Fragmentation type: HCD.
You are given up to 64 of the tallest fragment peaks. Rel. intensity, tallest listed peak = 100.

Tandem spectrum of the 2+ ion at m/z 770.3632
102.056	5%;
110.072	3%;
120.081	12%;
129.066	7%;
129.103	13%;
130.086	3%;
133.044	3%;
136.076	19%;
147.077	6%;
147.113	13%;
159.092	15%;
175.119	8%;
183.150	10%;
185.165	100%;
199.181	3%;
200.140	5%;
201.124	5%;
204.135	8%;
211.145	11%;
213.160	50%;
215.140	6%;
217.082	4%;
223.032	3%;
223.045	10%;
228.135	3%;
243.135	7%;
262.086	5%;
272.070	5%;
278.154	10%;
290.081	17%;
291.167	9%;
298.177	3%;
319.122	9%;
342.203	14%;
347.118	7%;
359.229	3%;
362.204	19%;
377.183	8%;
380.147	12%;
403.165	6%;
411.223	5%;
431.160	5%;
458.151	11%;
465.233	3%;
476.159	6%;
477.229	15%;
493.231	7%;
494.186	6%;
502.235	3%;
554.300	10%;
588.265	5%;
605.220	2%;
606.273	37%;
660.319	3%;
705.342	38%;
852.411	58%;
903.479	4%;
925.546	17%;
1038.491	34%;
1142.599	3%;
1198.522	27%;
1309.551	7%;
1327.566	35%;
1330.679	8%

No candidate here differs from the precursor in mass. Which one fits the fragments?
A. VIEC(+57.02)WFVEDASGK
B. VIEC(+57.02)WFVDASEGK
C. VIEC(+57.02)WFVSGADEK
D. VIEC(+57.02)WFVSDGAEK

A, VIEC(+57.02)WFVEDASGK. The counts of b and y ions that match are 14 for A, 11 for B, 10 for C and 10 for D.

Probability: 99%
What each peak is:
mz,ion
185.165,a2
852.411,y8
213.160,b2
705.342,y7
606.273,y6
1327.566,y11
1038.491,y9
1198.522,y10
362.204,y4
290.081,internal-EC(+57.02)
159.092,W immonium
477.229,y5
342.203,b3
147.113,y1
129.103,y1-H2O
120.081,F immonium
458.151,internal-EC(+57.02)W-H2O
319.122,internal-C(+57.02)W-CO
291.167,y3
204.135,y2
347.118,internal-C(+57.02)W
243.135,internal-IE
1309.551,y11-H2O
215.140,internal-IE-CO
476.159,internal-EC(+57.02)W
403.165,internal-IEC(+57.02)
494.186,internal-C(+57.02)WF
102.056,E immonium
262.086,internal-EC(+57.02)-CO
588.265,y6-H2O
272.070,internal-EC(+57.02)-H2O
130.086,y1-NH3
502.235,b4
133.044,C(cam) immonium